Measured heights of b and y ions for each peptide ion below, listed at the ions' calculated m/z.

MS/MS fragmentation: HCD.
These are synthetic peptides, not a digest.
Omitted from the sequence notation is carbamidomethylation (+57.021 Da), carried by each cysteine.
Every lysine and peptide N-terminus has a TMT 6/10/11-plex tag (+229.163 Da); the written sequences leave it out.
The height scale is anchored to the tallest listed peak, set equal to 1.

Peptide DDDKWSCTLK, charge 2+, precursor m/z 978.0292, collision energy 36
(345.197 0.210) <b1>
(376.276 1.000) <y1>
(460.224 0.250) <b2>
(489.360 0.160) <y2>
(575.251 0.430) <b3>
(590.407 0.110) <y3>
(690.907 0.600) <y7++>
(733.853 0.100) <b8++>
(748.421 0.310) <y8++>
(750.438 0.230) <y4>
(805.934 0.270) <y9++>
(837.470 0.300) <y5>
(932.509 0.180) <b4>
(1023.549 0.180) <y6>
(1118.588 0.120) <b5>
(1380.807 0.140) <y7>

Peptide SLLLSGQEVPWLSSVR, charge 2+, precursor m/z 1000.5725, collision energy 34
(175.119 0.290) <y1>
(274.187 0.070) <y2>
(317.202 0.360) <b1>
(361.219 0.080) <y3>
(430.286 0.680) <b2>
(448.251 0.170) <y4>
(543.370 1.000) <b3>
(561.336 0.070) <y5>
(656.454 0.740) <b4>
(743.486 0.390) <b5>
(747.415 0.040) <y6>
(800.508 0.090) <b6>
(844.468 0.750) <y7>
(928.567 0.170) <b7>
(943.536 0.390) <y8>
(1057.609 0.550) <b8>
(1072.579 0.120) <y9>
(1156.677 0.650) <b9>
(1200.637 0.100) <y10>
(1257.659 0.320) <y11>
(1344.691 0.740) <y12>
(1457.775 0.480) <y13>
(1570.859 0.180) <y14>
(1683.943 0.090) <y15>

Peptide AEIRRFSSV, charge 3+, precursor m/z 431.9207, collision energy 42
(118.086 0.310) <y1>
(205.118 0.200) <y2>
(301.207 0.700) <b1>
(350.221 0.140) <b4++>
(428.272 0.040) <b5++>
(430.250 1.000) <b2>
(432.756 0.220) <y7++>
(497.277 0.030) <y8++>
(501.806 0.030) <b6++>
(543.334 0.100) <b3>
(545.322 0.040) <b7++>
(595.320 0.040) <y5>
(699.435 0.030) <b4>

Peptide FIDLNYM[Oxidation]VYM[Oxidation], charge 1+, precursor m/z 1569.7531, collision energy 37
(166.053 0.020) <y1>
(329.117 0.030) <y2>
(377.239 0.310) <b1>
(490.323 0.160) <b2>
(605.350 1.000) <b3>
(718.434 0.270) <b4>
(832.477 0.560) <b5>
(995.540 0.320) <b6>
(1142.575 0.060) <b7>
(1241.644 0.010) <b8>

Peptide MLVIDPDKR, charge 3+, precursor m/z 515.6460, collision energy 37
(175.119 0.050) <y1>
(266.692 1.000) <y2++>
(324.206 0.020) <y3++>
(361.211 0.090) <b1>
(372.732 0.600) <y4++>
(474.295 0.120) <b2>
(532.377 0.010) <y2>
(573.363 0.130) <b3>
(686.447 0.040) <b4>
(744.457 0.010) <y4>
(801.474 0.270) <b5>
(1013.554 0.020) <b7>

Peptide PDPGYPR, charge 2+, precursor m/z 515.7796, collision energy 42
(175.119 0.100) <y1>
(272.172 0.060) <y2>
(435.235 0.010) <y3>
(442.250 0.550) <b2>
(492.257 0.010) <y4>
(589.309 1.000) <y5>
(596.324 0.120) <b4>
(759.387 0.050) <b5>

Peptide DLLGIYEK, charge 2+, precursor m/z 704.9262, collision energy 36
(345.197 0.960) <b1>
(376.276 0.820) <y1>
(458.281 0.880) <b2>
(505.318 0.420) <y2>
(571.365 0.690) <b3>
(628.387 0.750) <b4>
(668.382 0.800) <y3>
(741.471 0.630) <b5>
(781.466 0.200) <y4>
(838.487 1.000) <y5>
(904.534 0.300) <b6>
(951.571 0.510) <y6>
(1033.577 0.320) <b7>
(1064.655 0.450) <y7>

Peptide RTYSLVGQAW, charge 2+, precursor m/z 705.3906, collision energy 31
(205.097 0.320) <y1>
(276.134 0.270) <y2>
(386.271 0.020) <b1>
(425.753 0.090) <b5++>
(475.287 0.160) <b6++>
(503.798 0.110) <b7++>
(567.827 1.000) <b8++>
(603.346 0.450) <b9++>
(650.382 0.030) <b3>
(737.414 0.050) <b4>
(850.498 0.200) <b5>
(949.567 0.220) <b6>
(1006.588 0.230) <b7>
(1134.647 0.280) <b8>
(1205.684 0.140) <b9>

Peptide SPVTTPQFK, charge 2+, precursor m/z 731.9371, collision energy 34
(317.202 0.944) <b1>
(374.731 0.056) <y4++>
(376.276 0.259) <y1>
(513.323 0.185) <b3>
(523.344 0.204) <y2>
(573.840 0.167) <y8++>
(614.371 0.259) <b4>
(651.403 0.056) <y3>
(715.419 0.463) <b5>
(748.456 1.000) <y4>
(849.503 0.241) <y5>
(940.530 0.056) <b7>
(950.551 0.259) <y6>
(1049.619 0.056) <y7>
(1087.599 0.056) <b8>
(1146.672 0.611) <y8>